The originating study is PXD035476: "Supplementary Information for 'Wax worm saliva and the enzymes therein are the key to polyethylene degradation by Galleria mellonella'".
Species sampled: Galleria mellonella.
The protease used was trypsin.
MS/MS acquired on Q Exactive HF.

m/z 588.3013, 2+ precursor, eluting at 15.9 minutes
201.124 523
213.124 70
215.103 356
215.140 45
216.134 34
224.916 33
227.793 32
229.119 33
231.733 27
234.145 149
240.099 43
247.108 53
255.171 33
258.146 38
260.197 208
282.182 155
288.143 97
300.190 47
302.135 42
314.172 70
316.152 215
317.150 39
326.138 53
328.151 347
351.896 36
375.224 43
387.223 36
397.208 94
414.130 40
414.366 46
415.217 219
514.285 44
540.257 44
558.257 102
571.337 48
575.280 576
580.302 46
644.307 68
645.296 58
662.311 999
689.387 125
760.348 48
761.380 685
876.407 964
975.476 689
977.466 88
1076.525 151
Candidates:
1) VTVDVSPTSDR (prob. 99%)
Theoretical neutral mass: 1174.5830 Da
Precursor error: +4.3 ppm
Intensity explained: 77%
Backbone bonds with an ion: 6 of 10
Source protein: Aconitate hydratase, mitochondrial (LOC113510586, A0A6J1WHI1)
Location: 558-568
Species: Galleria mellonella
Stretches of unproven order: P7-R11
Peak identities: 575.280 [y5], 288.143 [y5²⁺], 662.311 [y6], 761.380 [y7], 876.407 [y8], 975.476 [y9], 1076.525 [y10], 201.124 [b2], 300.190 [b3], 415.217 [b4], 514.285 [b5], 558.257 [y5-NH3], 644.307 [y6-H2O], 282.182 [b3-H2O], 397.208 [b4-H2O], 387.223 [a4], 215.103 [int VD], 302.135 [int DVS], 314.172 [int VDV], 316.152 [int TVD]